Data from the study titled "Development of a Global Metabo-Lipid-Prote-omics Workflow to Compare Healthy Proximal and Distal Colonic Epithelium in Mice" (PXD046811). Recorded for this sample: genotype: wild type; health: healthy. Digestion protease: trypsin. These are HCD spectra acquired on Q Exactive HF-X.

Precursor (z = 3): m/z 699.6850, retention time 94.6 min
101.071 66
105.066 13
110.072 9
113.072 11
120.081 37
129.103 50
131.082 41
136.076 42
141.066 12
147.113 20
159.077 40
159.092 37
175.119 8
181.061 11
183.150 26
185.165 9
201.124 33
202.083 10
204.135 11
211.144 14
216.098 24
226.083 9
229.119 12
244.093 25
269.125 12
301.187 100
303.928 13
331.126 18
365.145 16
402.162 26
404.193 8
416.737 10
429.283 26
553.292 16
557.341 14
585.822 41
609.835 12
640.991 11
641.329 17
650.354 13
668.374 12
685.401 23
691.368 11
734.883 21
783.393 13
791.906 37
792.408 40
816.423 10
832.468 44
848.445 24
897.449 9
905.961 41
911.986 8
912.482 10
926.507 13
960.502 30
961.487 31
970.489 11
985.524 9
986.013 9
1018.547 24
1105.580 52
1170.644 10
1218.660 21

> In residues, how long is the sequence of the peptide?
Number of residues: 18.

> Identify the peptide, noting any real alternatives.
{"ASQDINSYLSWFQQKPGK": 0.99}

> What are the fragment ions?
y1	147.113
y2	204.135
y3	301.187
y4	429.283
y5	557.341
y6	685.401
y7	832.468
y7²⁺	416.737
y8	1018.547
y9	1105.580
y9²⁺	553.292
y10	1218.660
y10²⁺	609.835
y11²⁺	691.368
y12²⁺	734.883
y13²⁺	791.906
y14²⁺	848.445
y15²⁺	905.961
b2	159.077
b4	402.162
y1-H2O	129.103
y6-NH3	668.374
y13-NH3²⁺	783.393
y15-NH3²⁺	897.449
b2-H2O	141.066
b3-H2O	269.125
a2	131.082
LS internal	201.124
NS internal	202.083
SQ internal	216.098
DI internal	229.119
QD internal	244.093
SQD internal	331.126
NSY internal	365.145
FQQ internal	404.193
imm Q	101.071
imm F	120.081
imm Y	136.076
imm W	159.092
y13²⁺ isotope	792.408